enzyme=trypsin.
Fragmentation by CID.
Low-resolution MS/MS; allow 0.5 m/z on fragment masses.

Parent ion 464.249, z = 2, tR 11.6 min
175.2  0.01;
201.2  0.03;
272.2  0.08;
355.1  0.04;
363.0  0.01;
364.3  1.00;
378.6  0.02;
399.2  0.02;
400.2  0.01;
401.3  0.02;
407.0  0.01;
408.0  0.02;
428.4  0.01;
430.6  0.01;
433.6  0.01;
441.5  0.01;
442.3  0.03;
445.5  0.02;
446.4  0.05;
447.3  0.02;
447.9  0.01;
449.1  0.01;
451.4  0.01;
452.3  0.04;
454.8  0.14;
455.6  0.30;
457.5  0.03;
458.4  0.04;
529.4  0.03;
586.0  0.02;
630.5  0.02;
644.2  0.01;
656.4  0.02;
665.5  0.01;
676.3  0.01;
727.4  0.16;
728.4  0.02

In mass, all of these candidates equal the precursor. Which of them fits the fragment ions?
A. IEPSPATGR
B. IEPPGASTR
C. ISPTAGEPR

Final answer: C, ISPTAGEPR.

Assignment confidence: 0.99
Assignments:
364.3  y7^2
455.6  p-H2O^2
727.4  y7
272.2  y2
458.4  y4
452.3  b5-H2O
201.2  b2
529.4  y5
442.3  a5
656.4  b7
408.0  y8^2
728.4  y7 isotope